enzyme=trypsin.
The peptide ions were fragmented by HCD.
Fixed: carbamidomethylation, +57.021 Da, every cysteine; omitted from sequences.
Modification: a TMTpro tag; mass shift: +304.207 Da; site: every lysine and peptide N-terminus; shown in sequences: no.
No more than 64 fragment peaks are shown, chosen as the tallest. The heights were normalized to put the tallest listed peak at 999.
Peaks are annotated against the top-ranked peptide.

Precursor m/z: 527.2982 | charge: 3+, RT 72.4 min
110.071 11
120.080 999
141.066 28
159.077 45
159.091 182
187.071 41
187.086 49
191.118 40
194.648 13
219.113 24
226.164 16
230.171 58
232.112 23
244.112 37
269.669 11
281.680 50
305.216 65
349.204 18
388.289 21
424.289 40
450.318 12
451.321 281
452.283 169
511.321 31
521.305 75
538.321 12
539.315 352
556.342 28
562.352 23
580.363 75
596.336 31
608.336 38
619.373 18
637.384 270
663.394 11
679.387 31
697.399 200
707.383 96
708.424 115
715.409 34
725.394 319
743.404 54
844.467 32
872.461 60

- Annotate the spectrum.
  451.321 -> y(1); 226.164 -> y(1)^2; 580.363 -> y(2); 637.384 -> y(3); 708.424 -> y(4); 452.283 -> b(1); 539.315 -> b(2); 725.394 -> b(3); 872.461 -> b(4); 562.352 -> y(2)-H2O; 281.680 -> y(2)-H2O^2; 619.373 -> y(3)-H2O; 521.305 -> b(2)-H2O; 707.383 -> b(3)-H2O; 424.289 -> a(1); 511.321 -> a(2); 697.399 -> a(3); 844.467 -> a(4); 159.077 -> int(GE-CO); 187.071 -> int(GE); 191.118 -> int(FA-CO); 219.113 -> int(FA); 120.080 -> F immonium; 159.091 -> W immonium; 305.216 -> whole tag

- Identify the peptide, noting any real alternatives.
  - FSWFAGEK (very strong)